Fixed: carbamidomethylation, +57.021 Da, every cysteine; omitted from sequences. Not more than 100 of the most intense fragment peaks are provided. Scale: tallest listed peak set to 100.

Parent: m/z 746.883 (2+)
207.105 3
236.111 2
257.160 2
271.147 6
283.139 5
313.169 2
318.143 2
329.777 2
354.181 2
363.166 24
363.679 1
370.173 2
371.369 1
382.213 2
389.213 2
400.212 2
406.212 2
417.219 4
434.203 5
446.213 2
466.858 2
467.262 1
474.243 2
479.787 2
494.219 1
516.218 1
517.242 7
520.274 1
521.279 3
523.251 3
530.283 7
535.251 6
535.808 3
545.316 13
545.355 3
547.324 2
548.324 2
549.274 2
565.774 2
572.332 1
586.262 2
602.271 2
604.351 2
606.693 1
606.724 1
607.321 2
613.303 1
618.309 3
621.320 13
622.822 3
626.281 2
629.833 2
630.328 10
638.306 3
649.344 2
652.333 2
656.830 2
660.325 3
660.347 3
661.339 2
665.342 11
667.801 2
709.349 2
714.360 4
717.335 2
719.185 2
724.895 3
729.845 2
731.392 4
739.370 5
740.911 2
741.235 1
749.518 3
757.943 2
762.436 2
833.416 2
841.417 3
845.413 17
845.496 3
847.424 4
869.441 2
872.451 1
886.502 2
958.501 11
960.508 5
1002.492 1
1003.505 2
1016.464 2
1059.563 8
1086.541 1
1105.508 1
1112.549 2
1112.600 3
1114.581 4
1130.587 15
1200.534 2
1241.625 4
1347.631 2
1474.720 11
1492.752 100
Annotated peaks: 389.213 y3, 545.316 y4, 660.347 y5, 731.392 y6, 845.413 y7, 958.501 y8, 1059.563 y9, 530.283 y9(2+), 1130.587 y10, 629.833 y11(2+), 665.342 y12(2+), 363.166 b3, 434.203 b4, 535.251 b5, 833.416 b8, 257.160 y2-18, 714.360 y6-17, 521.279 y9-18(2+), 1112.600 y10-18, 1241.625 y11-17, 621.320 y11-17(2+), 656.830 y12-17(2+), 517.242 b5-18, 630.328 b6-18, 1086.541 b10-18, 1492.752 parent
Peptide: YAQATINADRNQK [0.99]
Formula: C62H101N21O22
Bond coverage: 10 of 12
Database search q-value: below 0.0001
Source protein: Lytic murein transglycosylase, hypothetical (BruAb1_1807, Q57B61)
Position in protein: 68-80
Observed mass: 1491.751 Da

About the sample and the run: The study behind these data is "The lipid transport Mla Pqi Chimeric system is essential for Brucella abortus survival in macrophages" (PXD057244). The sample is from Brucella abortus. Conditions of this sample: material: cell lysate; extract: Strep-tag affinity pull-down of MpcA (MagStrep XT beads). Proteolysis: trypsin. MS used: timsTOF Pro.